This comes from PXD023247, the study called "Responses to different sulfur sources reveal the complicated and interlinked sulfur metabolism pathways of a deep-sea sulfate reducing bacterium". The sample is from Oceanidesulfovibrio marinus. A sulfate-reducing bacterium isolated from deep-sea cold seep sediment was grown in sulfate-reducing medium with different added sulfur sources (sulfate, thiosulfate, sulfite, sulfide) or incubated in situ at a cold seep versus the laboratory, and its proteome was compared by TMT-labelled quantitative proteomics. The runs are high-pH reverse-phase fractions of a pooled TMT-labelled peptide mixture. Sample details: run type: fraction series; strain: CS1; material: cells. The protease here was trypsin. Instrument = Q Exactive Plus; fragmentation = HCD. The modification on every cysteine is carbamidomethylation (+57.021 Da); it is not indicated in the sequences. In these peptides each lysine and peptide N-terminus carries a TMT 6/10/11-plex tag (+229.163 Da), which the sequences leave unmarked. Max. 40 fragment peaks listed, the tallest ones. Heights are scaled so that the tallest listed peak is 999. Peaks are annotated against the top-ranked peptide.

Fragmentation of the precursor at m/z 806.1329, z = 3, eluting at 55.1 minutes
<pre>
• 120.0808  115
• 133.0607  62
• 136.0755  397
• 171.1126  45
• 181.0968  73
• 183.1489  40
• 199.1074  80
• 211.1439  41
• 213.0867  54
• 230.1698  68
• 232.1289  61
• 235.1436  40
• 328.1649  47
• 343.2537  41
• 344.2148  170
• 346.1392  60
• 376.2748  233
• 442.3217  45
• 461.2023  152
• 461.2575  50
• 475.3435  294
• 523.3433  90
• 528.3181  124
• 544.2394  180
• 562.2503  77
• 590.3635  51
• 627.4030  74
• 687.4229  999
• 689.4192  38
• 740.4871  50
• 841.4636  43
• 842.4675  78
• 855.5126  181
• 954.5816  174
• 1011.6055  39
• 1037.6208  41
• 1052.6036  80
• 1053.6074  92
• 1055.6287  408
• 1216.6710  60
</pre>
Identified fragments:
  376.2748 y1 +K
  475.3435 y2 +V
  687.4229 y4 +PD
  344.2148 y4²⁺
  343.2537 b1 +L
  442.3217 b2 +V
  627.4030 b4 +GQ
  740.4871 b5 +L
  855.5126 b6 +D
  954.5816 b7 +V
  1055.6287 b8 +T
  1037.6208 b8-H2O
  171.1126 internal TP-CO
  181.0968 internal TP-H2O
  183.1489 internal IP-CO
  199.1074 internal TP
  211.1439 internal IP
  213.0867 internal PD
  461.2023 internal PTFD
  562.2503 internal PTFDT
  120.0808 immonium F
  230.1698 tag ion
Leading candidate: LVGQLDVTPTFDTIPDVK
Confidence: confident, 99%
Modified residues: only the fixed ones; Formula: C105[13C]8H184N22[15N]2O33; Bonds covered: 10 of 17; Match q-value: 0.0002; Measured neutral mass: 2415.377 Da; Order taken from the database: G3-Q4, P9-I14, P15-D16